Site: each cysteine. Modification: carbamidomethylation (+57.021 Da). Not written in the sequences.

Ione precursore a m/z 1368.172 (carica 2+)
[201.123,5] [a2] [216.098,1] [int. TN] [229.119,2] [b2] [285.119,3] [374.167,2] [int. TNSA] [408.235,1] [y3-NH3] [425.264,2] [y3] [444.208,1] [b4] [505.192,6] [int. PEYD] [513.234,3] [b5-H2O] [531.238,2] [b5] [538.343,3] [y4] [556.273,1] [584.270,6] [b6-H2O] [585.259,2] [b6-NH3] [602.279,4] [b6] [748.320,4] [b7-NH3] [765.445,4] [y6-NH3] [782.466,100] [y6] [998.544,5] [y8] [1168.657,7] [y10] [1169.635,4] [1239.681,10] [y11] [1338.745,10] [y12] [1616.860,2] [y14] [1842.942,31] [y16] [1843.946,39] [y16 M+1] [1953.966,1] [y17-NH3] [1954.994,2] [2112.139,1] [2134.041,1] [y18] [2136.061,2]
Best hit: DITNSAYQPEYDVAGITDPFLHIR
Posterior probability: 99%
Other possibilities: n/a
Modified residues: none | Monoisotopic mass: 2734.3239 Da | Share of listed intensity explained: 95% | Bond coverage: 13 of 23 | Neutral mass: 2734.329 Da

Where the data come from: The sample was taken from Arabidopsis thaliana. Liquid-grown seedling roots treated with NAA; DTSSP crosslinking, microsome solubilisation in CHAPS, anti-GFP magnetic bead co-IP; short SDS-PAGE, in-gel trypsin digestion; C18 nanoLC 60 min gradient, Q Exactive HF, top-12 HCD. Peptides were produced with trypsin as the protease.